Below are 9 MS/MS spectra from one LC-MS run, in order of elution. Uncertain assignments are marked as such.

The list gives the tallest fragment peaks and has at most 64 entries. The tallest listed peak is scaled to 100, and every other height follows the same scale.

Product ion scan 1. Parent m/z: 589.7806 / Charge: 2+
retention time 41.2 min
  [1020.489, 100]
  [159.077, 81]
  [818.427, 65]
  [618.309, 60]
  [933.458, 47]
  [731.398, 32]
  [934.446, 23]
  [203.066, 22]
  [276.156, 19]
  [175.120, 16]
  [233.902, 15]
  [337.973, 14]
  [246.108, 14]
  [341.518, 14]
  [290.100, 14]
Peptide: SASDSIENVEK, probability 99%
Precursor mass error: +0.3 ppm | Bonds covered: 6 of 10 | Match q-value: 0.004 | Source protein: Bifunctional chorismate mutase/prephenate dehydratase (pheA, O67085) | Protein's organism: Aquifex aeolicus
Peak identities:
159.077 b2
203.066 int. SD
246.108 b3
276.156 y2
290.100 int. SDS
618.309 y5
731.398 y6
818.427 y7
933.458 y8
1020.489 y9

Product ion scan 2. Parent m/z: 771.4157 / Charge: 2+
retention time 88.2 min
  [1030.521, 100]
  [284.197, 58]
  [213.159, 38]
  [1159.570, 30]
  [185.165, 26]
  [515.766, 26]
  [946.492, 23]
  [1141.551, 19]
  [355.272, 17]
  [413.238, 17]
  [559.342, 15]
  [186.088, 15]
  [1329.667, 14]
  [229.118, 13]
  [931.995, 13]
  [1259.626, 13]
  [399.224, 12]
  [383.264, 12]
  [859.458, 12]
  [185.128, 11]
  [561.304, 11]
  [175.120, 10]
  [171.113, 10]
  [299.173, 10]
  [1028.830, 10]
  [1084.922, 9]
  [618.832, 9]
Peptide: VLAVEPE(me)AC(cam)PTLTK, probability 40%
Peak identities:
171.113 int. AV
185.128 int. LA
185.165 a2
213.159 b2
229.118 int. VE
284.197 b3
355.272 a4
383.264 b4
413.238 int. LAVE
515.766 y9²⁺
559.342 y5
1030.521 y9
1141.551 y10-H2O
1159.570 y10
1329.667 y12

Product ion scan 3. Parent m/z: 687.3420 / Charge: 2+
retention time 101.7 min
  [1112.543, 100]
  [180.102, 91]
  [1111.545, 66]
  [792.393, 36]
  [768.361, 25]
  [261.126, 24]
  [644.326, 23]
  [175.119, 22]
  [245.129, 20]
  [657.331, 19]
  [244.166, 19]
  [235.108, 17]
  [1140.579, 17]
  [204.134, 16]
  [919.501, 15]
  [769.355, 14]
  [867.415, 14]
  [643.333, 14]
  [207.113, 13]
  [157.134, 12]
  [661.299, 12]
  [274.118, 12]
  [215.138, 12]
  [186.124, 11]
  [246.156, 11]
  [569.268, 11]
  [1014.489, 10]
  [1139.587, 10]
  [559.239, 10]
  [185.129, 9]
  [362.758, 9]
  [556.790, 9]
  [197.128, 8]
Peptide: IM(ox)PFVSEEFTR isolated at M+2, probability 90%
Bonds covered: 5 of 10 | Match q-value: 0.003 | Source protein: Reverse gyrase 1 (rgy1, O67037) | Protein's organism: Aquifex aeolicus
Peak identities:
175.119 y1
197.128 b2-CH4SO
261.126 b2
768.361 y6
867.415 y7
1014.489 y8
1111.545 y9
1112.543 y9 13C

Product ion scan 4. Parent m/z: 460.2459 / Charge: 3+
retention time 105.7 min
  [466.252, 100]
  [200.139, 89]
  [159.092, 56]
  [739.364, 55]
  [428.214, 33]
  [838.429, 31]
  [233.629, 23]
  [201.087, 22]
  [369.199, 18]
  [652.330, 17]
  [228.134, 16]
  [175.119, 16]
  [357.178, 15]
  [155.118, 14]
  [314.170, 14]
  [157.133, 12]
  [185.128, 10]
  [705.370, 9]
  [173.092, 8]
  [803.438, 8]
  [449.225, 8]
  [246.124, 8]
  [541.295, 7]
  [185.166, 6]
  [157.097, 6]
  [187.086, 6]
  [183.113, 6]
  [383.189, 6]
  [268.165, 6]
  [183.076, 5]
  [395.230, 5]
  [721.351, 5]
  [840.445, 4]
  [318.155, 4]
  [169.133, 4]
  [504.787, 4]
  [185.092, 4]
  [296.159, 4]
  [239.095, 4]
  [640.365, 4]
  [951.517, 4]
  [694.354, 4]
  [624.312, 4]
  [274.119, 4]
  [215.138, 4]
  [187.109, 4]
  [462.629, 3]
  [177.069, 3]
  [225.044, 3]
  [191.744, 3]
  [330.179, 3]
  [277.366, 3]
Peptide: (cam)-GLEAIVSWPGHR, probability 75%
Peak identities:
157.133 int. AI-CO
159.092 imm W
173.092 int. EA-CO
175.119 y1
183.076 int. EA-H2O
185.128 int. AI
187.109 int. VS
200.139 a2
201.087 int. EA
228.134 b2
233.629 y4²⁺
246.124 int. SW-CO
274.119 int. SW
296.159 int. LEA-H2O
314.170 int. LEA
318.155 y5-NH3²⁺
357.178 b3
369.199 y3
428.214 b4
449.225 y4-NH3
466.252 y4
541.295 b5
640.365 b6
652.330 y5
721.351 y6-H2O
739.364 y6
838.429 y7
951.517 y8

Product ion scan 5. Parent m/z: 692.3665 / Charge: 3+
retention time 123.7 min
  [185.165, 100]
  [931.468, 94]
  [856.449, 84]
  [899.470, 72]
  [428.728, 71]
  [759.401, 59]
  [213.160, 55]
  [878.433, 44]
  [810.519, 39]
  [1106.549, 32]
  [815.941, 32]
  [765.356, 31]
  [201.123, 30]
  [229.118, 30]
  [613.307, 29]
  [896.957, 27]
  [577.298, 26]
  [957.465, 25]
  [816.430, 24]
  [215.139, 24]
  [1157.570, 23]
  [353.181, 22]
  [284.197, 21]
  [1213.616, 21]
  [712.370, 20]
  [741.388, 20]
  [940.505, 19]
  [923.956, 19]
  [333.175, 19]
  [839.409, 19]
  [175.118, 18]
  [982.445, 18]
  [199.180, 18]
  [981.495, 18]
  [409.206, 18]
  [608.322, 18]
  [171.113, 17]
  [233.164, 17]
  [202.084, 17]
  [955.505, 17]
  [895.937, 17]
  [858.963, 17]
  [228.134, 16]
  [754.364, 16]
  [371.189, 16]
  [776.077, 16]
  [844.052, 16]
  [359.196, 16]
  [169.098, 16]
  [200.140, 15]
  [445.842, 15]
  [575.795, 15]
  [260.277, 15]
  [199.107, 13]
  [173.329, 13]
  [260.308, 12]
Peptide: EGNHDVLILDLPPTGESIR, probability 85%
Precursor mass error: +3.9 ppm | Bonds covered: 6 of 18
Peak identities:
175.118 y1
353.181 int. PPTG
428.728 y8²⁺
741.388 y7-H2O
759.401 y7
765.356 b7
856.449 y8
878.433 b8
1106.549 b10

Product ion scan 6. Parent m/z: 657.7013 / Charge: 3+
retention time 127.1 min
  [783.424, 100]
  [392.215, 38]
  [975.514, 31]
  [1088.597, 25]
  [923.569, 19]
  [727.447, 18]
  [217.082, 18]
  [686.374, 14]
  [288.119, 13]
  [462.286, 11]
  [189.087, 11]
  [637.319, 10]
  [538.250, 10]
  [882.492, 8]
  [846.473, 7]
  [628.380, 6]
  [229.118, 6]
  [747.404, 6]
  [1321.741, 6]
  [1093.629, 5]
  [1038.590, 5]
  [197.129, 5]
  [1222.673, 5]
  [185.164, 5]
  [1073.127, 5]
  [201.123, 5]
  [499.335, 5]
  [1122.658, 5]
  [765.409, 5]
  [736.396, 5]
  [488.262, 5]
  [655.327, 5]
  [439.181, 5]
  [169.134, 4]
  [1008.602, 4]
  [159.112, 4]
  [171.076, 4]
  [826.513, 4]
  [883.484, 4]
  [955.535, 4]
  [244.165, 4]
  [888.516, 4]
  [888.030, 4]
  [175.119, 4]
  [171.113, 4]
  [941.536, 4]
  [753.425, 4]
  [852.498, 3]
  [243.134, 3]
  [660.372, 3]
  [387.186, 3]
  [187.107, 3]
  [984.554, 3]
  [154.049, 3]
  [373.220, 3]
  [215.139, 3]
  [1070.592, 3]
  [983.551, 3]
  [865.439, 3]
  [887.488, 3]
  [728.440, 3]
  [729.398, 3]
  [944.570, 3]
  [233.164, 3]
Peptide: FKGVLDSVELVPPDEVVK isolated at M+1, probability 90%
Bonds covered: 7 of 17 | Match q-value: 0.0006 | Source protein: Beta lactamase (cphA2, O67103) | Protein's organism: Aquifex aeolicus
Peak identities:
159.112 int. SV-CO
169.134 int. VP-CO
187.107 int. SV
197.129 int. VP
201.123 int. LD-CO
215.139 int. EL-CO
229.118 int. LD
243.134 int. EL
392.215 y7²⁺
439.181 int. PPDE
488.262 b9²⁺
538.250 int. PPDEV
637.319 int. PPDEVV
660.372 b6
686.374 y6
729.398 b7-H2O
747.404 b7
765.409 y7-H2O
783.424 y7
846.473 b8
882.492 y8
975.514 b9
1070.592 b10-H2O
1088.597 b10

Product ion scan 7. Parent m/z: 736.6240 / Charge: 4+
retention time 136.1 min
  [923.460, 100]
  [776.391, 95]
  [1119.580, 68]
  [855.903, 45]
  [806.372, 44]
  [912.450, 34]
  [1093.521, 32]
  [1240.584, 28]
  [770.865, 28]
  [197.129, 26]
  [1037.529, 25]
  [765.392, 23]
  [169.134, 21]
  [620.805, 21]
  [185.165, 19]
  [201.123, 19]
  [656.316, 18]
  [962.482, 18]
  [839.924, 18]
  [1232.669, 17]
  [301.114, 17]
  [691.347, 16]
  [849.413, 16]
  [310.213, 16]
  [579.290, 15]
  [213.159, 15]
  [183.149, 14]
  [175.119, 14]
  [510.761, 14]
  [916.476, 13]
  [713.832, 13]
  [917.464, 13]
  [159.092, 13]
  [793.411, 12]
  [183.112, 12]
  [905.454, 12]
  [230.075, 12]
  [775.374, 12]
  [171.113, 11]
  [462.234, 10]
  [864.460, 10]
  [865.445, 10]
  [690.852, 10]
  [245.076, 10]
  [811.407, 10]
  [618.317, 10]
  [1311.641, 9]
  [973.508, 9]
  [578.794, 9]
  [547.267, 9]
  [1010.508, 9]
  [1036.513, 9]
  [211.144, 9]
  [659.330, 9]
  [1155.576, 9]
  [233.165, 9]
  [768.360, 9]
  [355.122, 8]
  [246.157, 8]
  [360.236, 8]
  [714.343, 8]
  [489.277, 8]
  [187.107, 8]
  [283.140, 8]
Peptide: RLYVEDFPVIVANDAFGGDVFEEGRK isolated at M+1, probability 99%
Bonds covered: 17 of 25 | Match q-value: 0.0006 | Source protein: C-terminal fumarate hydratase, class I (fumX, O67590) | Protein's organism: Aquifex aeolicus
Peak identities:
169.134 int. PV-CO
171.113 int. VA
185.165 int. VI-CO
197.129 int. PV
213.159 int. VI
230.075 int. ND
245.076 int. ED
301.114 int. AND
310.213 int. PVI
360.236 y3
462.234 b7²⁺
489.277 y4
510.761 b8²⁺
547.267 y10²⁺
618.317 y5
620.805 y11²⁺
656.316 y12²⁺
713.832 y13²⁺
765.392 y6
770.865 y14²⁺
776.391 b6
806.372 y15²⁺
855.903 y16²⁺
864.460 y7
905.454 b7-H2O
912.450 y17²⁺
916.476 b16-H2O²⁺
923.460 b7
973.508 b18-H2O²⁺
1010.508 y19²⁺
1036.513 y9
1093.521 y10
1119.580 b9
1232.669 b10
1240.584 y11
1311.641 y12

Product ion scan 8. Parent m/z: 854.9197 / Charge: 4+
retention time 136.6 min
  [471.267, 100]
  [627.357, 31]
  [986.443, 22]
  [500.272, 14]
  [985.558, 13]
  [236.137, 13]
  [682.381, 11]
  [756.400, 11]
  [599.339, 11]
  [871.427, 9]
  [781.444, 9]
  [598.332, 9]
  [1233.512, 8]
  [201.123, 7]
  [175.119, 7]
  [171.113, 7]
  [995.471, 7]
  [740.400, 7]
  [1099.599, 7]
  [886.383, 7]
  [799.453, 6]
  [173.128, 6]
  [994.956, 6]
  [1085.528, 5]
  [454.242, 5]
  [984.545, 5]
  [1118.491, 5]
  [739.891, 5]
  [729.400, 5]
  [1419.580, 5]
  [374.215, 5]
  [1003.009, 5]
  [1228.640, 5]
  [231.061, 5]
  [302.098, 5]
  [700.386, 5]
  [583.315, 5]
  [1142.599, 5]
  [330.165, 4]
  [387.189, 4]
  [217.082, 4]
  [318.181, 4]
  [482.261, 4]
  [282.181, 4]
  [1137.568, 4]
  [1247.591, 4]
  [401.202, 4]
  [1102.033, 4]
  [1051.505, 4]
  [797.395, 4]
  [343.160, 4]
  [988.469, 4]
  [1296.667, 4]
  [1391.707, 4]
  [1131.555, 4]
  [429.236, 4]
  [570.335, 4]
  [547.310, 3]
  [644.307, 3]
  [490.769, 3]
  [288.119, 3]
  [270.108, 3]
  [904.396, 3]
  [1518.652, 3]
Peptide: VASELVTVIDDATLPYHNGSFTVDDEGVPAQR isolated at M+1, probability 98%
Bonds covered: 19 of 31 | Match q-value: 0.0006 | Source protein: TldD protein (tldD, O67819) | Protein's organism: Aquifex aeolicus
Peak identities:
171.113 b2
173.128 int. VT-CO
175.119 y1
201.123 int. VT
217.082 int. SE
231.061 int. DD
236.137 y4²⁺
270.108 int. ASE-H2O
288.119 int. ASE
302.098 int. DDA
330.165 int. SEL
374.215 y3
387.189 b4
401.202 int. ASEL
429.236 int. SELV
454.242 y4-NH3
471.267 y4
482.261 b5-H2O
500.272 b5
570.335 y5
599.339 b6
627.357 y6
682.381 b7-H2O
700.386 b7
756.400 y7
781.444 b8-H2O
799.453 b8
871.427 y8
986.443 y9
994.956 y18²⁺
1051.505 y19²⁺
1085.528 y10
1102.033 y20²⁺
1142.599 b11
1296.667 b13-H2O

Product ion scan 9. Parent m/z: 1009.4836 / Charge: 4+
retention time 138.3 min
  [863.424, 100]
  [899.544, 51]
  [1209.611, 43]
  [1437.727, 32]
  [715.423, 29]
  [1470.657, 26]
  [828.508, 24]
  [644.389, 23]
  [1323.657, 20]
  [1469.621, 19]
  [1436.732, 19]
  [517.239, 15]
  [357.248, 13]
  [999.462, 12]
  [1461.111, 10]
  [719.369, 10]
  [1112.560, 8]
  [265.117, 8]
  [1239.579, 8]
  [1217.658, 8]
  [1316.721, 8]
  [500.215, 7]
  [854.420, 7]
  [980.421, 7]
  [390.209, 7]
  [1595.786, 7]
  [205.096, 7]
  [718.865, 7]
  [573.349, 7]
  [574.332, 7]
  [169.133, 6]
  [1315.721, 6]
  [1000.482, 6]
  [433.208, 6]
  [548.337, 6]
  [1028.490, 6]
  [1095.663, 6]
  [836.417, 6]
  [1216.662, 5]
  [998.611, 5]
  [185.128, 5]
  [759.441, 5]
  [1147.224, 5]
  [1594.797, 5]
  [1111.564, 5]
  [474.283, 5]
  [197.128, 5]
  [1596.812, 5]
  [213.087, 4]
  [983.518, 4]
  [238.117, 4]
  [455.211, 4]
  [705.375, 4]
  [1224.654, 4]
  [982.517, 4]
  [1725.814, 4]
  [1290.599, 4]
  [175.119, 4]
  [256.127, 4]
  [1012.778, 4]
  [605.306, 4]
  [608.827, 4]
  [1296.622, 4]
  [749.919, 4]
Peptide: FGLDYLNEPHQTSC(cam)TAWNYHGSGTSNPVALAAVWLR isolated at M+2, probability 90%
Bonds covered: 11 of 35 | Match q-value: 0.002 | Source protein: HdrB1 (hdrB1, A0A193BL08) | Protein's organism: Aquifex aeolicus
Peak identities:
175.119 y1
205.096 b2
433.208 b4
474.283 y3
548.337 y10²⁺
573.349 y4
644.389 y5
715.423 y6
828.508 y7
899.544 y8
998.611 y9
1095.663 y10
1461.111 b26-NH3²⁺
1469.621 b26²⁺

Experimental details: Derived from Aquifex aeolicus. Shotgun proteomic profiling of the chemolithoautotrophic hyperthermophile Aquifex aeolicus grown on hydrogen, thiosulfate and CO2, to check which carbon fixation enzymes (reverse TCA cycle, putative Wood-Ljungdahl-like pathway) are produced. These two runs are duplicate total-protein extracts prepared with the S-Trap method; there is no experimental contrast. The proteins underwent trypsin digestion. Precursors were fragmented using HCD; instrument: Q Exactive.